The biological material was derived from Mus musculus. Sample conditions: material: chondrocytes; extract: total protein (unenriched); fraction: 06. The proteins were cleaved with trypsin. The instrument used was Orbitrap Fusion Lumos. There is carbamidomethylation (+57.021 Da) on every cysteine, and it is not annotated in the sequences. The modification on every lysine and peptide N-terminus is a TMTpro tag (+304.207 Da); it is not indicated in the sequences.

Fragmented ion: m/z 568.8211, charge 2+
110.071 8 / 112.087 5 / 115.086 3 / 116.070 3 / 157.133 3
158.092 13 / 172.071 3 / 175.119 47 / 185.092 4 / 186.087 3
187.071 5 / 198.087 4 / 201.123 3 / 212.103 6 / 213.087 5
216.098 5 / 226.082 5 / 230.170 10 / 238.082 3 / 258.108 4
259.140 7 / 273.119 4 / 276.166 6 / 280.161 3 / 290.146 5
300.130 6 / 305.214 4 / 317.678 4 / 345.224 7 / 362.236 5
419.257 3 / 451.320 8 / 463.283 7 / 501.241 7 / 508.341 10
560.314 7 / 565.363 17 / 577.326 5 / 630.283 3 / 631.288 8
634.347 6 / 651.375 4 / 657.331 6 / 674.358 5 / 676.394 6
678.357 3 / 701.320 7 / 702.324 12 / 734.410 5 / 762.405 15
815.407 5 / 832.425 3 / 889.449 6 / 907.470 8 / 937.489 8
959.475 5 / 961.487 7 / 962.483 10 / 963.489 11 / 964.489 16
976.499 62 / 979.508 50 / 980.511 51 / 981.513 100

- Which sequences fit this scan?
    GTNGQVTR (99%)

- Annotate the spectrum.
  175.119 -> y1, 762.405 -> b5, 158.092 -> y1-NH3, 259.140 -> y2-NH3, 463.283 -> b2, 560.314 -> y5, 657.331 -> y6-NH3, 634.347 -> b4, 276.166 -> y2, 362.236 -> b1, 577.326 -> b3, 112.087 -> imm. R-NH3, 734.410 -> a5, 674.358 -> y6, 305.214 -> intact tag

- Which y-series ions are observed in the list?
  y1, y2, y5 and y6.

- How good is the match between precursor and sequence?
  m/z (calc) = 568.8208; error = +0.5 ppm.

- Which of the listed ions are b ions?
  b1, b2, b3, b4 and b5.

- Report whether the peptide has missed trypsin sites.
  No missed sites.